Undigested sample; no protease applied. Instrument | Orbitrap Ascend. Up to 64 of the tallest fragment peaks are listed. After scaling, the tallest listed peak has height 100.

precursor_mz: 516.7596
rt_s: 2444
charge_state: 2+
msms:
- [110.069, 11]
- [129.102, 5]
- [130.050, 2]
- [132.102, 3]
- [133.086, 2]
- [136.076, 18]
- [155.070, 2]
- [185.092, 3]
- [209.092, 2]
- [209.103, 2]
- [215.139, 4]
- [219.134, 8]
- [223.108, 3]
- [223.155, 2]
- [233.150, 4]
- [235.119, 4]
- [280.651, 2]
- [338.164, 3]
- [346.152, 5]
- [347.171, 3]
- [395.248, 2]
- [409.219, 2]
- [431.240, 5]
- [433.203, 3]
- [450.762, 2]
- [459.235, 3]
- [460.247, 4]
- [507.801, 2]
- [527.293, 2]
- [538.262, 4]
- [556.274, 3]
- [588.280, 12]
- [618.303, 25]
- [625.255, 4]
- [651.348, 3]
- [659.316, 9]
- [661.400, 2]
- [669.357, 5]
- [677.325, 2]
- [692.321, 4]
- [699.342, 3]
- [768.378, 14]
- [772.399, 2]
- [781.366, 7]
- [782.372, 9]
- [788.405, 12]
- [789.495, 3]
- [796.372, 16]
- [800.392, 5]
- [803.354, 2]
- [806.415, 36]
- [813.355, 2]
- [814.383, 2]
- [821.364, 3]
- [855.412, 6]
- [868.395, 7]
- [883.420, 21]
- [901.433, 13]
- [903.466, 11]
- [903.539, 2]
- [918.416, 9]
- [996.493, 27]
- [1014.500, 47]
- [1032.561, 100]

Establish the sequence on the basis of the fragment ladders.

Charge 2+ and m/z 516.7596 put the neutral mass of the precursor at 1031.505 Da.

y series (read from the C-terminus; start 19.018, water plus a proton):
y1 132.102: +113.084 = L/I
y2 219.134: +87.032 = S
y ion 556.274: +337.140 = residues not identified by this step
y ion 669.357: +113.083 = L/I
y ion 806.415: +137.058 = H
y ion 903.466: +97.051 = P
Spacing between the final y ion and MH+: 129.05 = E

Here is the b series, read from the N-terminus and starting from a proton (1.007):
b ion 677.325: +676.318 = residues not identified by this step
b ion 814.383: +137.058 = H
Subtracting water and the last b ion from MH+: 200.12 = tentatively L/I + S, or T + V, order unknown

The complement of y 556.274 lies 200.08 from b 677.325: tentatively A + E, or C + P, order unknown

What the steps support is EPHL[gap 200.08]HSL; they leave the rest open. Mass does not tell L from I, so L stands for either.

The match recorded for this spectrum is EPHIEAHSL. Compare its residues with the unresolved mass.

Gap 200.08 -> EA (200.080)
The peptide's calculated mass is 1031.504 Da.

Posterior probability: 0.99
Interpreted peaks:
806.415: y7
796.372: b7-H2O
788.405: y7-H2O
588.280: b5-H2O
110.069: Imm-H
903.466: y8
659.316: b6-H2O
219.134: y2
669.357: y6
346.152: b3-H2O
538.262: y5-H2O
556.274: y5
651.348: y6-H2O
459.235: b4-H2O
132.102: y1
814.383: b7
209.092: b2-H2O
409.219: y4-H2O
677.325: b6
Probable co-eluting peptide: DPESRPMAM (2+), giving y6 692.321, b7 813.355, y7 821.364, y8 918.416